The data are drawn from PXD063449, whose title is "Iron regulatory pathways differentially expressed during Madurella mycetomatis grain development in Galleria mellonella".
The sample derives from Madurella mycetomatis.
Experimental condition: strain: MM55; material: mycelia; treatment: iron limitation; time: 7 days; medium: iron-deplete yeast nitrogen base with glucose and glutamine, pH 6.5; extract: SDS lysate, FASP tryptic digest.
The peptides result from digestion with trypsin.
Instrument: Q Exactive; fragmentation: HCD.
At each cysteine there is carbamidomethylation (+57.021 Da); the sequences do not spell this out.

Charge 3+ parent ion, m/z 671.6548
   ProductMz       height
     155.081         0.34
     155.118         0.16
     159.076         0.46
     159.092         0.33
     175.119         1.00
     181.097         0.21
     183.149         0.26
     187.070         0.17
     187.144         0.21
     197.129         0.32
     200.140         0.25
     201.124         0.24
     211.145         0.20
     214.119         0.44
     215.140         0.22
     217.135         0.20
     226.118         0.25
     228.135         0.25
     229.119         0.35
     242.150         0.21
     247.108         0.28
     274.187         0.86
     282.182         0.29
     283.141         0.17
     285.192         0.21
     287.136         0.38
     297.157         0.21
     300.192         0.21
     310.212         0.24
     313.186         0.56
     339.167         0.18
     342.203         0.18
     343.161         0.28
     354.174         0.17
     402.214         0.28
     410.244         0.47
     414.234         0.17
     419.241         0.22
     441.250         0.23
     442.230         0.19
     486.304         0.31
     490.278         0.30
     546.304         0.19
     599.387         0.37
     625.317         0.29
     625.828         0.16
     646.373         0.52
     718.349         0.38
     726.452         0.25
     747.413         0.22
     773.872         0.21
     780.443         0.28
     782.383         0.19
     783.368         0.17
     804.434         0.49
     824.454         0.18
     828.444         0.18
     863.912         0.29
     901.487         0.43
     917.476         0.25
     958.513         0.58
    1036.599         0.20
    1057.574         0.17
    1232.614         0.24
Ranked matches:
#1 TGQYQGEWEDIRFEVR (prob. 99%)
Modifications: none | Theoretical neutral mass: 2011.9388 Da | Error: +1.9 ppm | Bond coverage: 8 of 15 | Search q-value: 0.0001 | From protein: Enoyl-CoA hydratase 2 (MMYC01_205028, A0A175W2G0) | Position in protein: 269-284 | Protein's organism: Madurella mycetomatis | Measured neutral mass: 2011.943 Da | Residues whose order the peaks leave open: T1-G2, G6-E7, W8-D10, I11-E14
Ions assigned: 159.08 = b2, 159.09 = imm W, 175.12 = y1, 274.19 = y2, 287.14 = b3, 410.24 = y6++, 546.30 = internal IRFE, 625.32 = y9++, 718.35 = y11++, 773.87 = y12-NH3++, 782.38 = y12++, 863.91 = y13++, 917.48 = y7-NH3, 1232.61 = y9-NH3